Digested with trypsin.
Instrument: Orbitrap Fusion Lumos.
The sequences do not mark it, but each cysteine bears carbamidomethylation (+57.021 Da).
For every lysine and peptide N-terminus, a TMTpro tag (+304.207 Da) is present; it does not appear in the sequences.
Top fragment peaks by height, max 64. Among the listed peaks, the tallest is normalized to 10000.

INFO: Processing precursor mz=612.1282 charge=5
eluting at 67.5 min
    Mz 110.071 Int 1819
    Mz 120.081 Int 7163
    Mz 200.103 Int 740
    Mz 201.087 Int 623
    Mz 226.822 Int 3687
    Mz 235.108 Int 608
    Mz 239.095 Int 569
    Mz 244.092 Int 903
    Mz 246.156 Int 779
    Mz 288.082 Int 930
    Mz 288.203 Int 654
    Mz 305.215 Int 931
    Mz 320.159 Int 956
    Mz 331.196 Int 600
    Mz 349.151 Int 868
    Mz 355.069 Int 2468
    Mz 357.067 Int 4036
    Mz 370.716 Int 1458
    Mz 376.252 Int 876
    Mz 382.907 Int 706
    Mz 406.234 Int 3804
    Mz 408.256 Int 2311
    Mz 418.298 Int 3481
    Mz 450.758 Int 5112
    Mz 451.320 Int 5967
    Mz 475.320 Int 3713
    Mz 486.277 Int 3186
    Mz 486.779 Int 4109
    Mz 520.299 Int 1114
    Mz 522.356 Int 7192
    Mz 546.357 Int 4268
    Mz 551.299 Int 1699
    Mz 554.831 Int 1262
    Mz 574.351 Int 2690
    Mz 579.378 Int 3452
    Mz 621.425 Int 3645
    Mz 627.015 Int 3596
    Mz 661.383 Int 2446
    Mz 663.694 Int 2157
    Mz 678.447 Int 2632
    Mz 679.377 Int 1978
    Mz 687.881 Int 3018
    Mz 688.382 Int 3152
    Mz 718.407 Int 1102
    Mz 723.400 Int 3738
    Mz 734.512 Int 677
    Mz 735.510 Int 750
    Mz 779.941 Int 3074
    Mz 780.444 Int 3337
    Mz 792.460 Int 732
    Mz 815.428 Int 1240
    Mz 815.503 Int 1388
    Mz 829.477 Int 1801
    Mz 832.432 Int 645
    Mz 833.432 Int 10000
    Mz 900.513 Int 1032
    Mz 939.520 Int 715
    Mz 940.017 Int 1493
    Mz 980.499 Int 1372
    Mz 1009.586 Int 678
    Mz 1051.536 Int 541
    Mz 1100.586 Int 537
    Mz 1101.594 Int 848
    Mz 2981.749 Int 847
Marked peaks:
451.320	y1
579.378	y2
678.447	y3
815.503	y4
408.256	y4 2+
1009.586	y6
554.831	y7 2+
687.881	y9 2+
723.400	y10 2+
779.941	y11 2+
520.299	y11 3+
829.477	y12 2+
939.520	y14 2+
418.298	b1
475.320	b2
546.357	b3
661.383	b4
718.407	b5
833.432	b6
980.499	b7
1051.536	b8
815.428	b6-H2O
200.103	internal AQ
244.092	internal GAD
288.082	internal DGD
320.159	internal GYV
349.151	internal QGY
110.071	imm. H
120.081	imm. F
305.215	whole tag
688.382	y9 2+ isotope
780.444	y11 2+ isotope
940.017	y14 2+ isotope
Candidate sequences:
  LGADGDFAQGYVIAHEVGHHVQK 99%
Precursor error: -2.6 ppm; Explained intensity: 57%; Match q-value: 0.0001; Order not fixed by the main ion series: G10-Y11, H15-E16, G18-H19
Further peaks fit a co-eluting peptide: APTPSAAAELVAK, 3+, precursor 612.04. Ions: y2 522.356, b3 574.351, y3 621.425, y4 734.512, b7 900.513, b9 1100.586